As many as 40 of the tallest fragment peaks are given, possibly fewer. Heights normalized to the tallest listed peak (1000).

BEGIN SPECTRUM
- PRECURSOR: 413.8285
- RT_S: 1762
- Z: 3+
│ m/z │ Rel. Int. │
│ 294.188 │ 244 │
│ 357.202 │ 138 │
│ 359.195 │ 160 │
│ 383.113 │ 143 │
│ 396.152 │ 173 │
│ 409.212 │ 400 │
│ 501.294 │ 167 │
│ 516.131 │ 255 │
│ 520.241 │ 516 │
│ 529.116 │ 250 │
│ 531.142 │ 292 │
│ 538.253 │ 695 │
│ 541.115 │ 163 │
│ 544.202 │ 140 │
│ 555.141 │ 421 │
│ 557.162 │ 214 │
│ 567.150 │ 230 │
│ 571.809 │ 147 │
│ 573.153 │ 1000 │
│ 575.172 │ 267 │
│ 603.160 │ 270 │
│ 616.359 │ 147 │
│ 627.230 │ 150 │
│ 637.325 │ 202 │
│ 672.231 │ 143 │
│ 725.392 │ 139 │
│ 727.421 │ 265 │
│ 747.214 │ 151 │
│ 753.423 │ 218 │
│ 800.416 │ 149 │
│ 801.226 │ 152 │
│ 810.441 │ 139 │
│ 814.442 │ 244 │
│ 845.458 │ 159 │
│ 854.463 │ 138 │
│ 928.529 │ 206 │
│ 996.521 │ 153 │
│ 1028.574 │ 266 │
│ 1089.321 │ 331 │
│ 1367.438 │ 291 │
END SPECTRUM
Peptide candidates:
#1 TM[Oxidation]QDSVEDFK with an aluminium ion in place of three protons (+23.958 Da) (unlocalised) | possible, 40%
Precursor neutral mass: 1238.464 Da
Assignments:
409.212: y3
516.131: b4
520.241: y4-H2O
538.253: y4
575.172: a5
603.160: b5
637.325: y5

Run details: organism=Homo sapiens. Conditions of this sample: material: esophageal biopsy. Digestion protease: trypsin. Mass spectrometer: timsTOF Pro 2.